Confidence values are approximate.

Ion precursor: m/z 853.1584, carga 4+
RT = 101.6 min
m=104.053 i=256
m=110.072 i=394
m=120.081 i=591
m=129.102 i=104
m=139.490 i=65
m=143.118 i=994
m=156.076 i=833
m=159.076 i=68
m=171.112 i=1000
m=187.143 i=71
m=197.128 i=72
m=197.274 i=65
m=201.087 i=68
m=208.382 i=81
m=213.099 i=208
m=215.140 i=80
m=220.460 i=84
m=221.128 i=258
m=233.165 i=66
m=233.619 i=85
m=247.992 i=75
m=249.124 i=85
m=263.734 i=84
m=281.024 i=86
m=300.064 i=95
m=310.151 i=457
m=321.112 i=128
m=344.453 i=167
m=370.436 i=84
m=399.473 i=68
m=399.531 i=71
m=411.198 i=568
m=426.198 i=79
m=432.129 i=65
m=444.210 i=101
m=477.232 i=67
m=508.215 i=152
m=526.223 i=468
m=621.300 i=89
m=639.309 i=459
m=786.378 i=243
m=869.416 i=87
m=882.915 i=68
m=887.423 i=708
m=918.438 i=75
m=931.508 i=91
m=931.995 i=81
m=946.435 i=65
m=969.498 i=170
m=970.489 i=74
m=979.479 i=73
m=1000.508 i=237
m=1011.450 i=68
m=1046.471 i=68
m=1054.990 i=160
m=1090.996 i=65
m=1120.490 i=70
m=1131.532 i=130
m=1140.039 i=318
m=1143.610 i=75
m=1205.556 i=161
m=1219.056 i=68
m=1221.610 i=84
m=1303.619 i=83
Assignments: 156.076 = y1 +H | 213.099 = y2 +G | 310.151 = y3 +P | 411.198 = y4 +T | 526.223 = y5 +D | 639.309 = y6 +L | 786.378 = y7 +F | 887.423 = y8 +T | 1000.508 = y9 +I | 1131.532 = y10 +M | 171.112 = b2 +VA | 444.210 = b5 +SGE | 1221.610 = b13 | 1140.039 = b23++ | 1205.556 = b24++ +M | 508.215 = y5-H2O | 621.300 = y6-H2O | 869.416 = y8-H2O | 426.198 = b5-H2O | 1303.619 = b26-H2O++ | 143.118 = a2 | 159.076 = internal AS | 187.143 = internal IT-CO | 197.128 = internal IT-H2O | 201.087 = internal EA | 215.140 = internal IT | 221.128 = internal TF-CO | 249.124 = internal TF | 477.232 = internal TFLD | 104.053 = Imm-M | 110.072 = Imm-H | 120.081 = Imm-F
Sequence: VASGEAGGITQHIGAYHVETENGMITFLDTPGH (highly likely)
Mods: none
Molecular formula: C148H225N41O50S
Matched intensity: 78%
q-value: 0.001
Protein match: Translation initiation factor IF-2 (infB, P0A706)
Precursor neutral mass: 3408.604 Da
Order not shown by the fragments: V1-A2, S3-E5, A6-I13, G14-G23

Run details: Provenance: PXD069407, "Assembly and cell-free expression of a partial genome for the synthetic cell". A multicistronic plasmid carrying several genes relevant to a synthetic cell, forming a partial minimal genome, was expressed in the recombinant PURE cell-free system. Experimental condition: material: cell-free expression reaction (PURE system); time: 16 h at 37 °C; extract: tryptic digest. Protease: trypsin. Which instrument? Q Exactive.